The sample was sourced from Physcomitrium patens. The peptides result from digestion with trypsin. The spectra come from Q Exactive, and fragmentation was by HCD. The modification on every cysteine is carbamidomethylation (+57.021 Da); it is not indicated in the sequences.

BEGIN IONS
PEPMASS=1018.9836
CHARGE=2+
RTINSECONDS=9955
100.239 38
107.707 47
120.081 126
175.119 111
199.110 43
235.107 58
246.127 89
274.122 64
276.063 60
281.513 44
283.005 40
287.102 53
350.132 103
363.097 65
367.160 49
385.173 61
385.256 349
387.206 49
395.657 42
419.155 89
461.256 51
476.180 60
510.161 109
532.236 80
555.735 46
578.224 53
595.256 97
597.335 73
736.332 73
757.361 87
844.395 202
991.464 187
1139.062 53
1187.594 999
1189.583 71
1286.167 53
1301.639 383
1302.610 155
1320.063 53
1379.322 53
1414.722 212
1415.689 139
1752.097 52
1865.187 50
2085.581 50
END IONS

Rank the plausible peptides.
FSDCILNPVFSCPDPIR
ID confidence: confident, 99%

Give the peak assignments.
- imm F, 120.081
- y1, 175.119
- b2, 235.107
- internal-CI-CO, 246.127
- internal-CI, 274.122
- internal-DC, 276.063
- b3, 350.132
- internal-SDC, 363.097
- y3, 385.256
- internal-CIL, 387.206
- internal-SDCI, 476.180
- b4, 510.161
- y5, 597.335
- b6, 736.332
- y6, 757.361
- y7, 844.395
- y8, 991.464
- y10, 1187.594
- y11, 1301.639
- y12, 1414.722

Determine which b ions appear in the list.
b2, b3, b4 and b6.